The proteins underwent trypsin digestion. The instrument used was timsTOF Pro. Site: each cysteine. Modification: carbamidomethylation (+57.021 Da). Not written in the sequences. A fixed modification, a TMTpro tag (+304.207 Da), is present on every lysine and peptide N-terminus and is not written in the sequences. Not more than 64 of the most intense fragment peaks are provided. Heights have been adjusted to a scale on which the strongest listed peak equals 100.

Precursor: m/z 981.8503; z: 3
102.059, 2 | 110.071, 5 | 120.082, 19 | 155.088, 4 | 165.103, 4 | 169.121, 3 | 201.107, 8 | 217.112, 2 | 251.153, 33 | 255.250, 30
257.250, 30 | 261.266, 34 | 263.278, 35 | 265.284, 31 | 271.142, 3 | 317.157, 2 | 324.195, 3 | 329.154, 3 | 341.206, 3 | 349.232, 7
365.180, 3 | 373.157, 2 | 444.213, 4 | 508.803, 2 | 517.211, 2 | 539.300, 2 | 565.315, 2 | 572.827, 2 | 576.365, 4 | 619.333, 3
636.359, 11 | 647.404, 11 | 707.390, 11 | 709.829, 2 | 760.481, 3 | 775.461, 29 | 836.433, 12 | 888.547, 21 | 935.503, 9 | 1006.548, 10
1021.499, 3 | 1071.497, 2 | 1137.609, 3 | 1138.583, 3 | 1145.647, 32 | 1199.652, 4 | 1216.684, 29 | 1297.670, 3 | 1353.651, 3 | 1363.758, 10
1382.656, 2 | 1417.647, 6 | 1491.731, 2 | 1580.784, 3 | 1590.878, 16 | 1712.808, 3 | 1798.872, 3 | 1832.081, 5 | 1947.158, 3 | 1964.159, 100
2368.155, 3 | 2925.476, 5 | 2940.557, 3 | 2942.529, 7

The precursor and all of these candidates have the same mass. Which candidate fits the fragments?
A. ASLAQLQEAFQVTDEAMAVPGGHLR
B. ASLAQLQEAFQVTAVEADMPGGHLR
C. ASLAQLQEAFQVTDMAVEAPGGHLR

Answer: C
Per candidate, the matched b and y ions number 14 for A, 14 for B and 18 for C.

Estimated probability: 0.99
Peak labels: 110.071 [imm. H] | 120.082 [imm. F] | 539.300 [y5] | 576.365 [b3] | 619.333 [y6-17] | 636.359 [y6] | 647.404 [b4] | 707.390 [y7] | 775.461 [b5] | 836.433 [y8] | 888.547 [b6] | 935.503 [y9] | 1006.548 [y10] | 1145.647 [b8] | 1199.652 [b9-17] | 1216.684 [b9] | 1353.651 [y13] | 1363.758 [b10] | 1580.784 [y15] | 1590.878 [b12] | 1798.872 [y17] | 2368.155 [y22]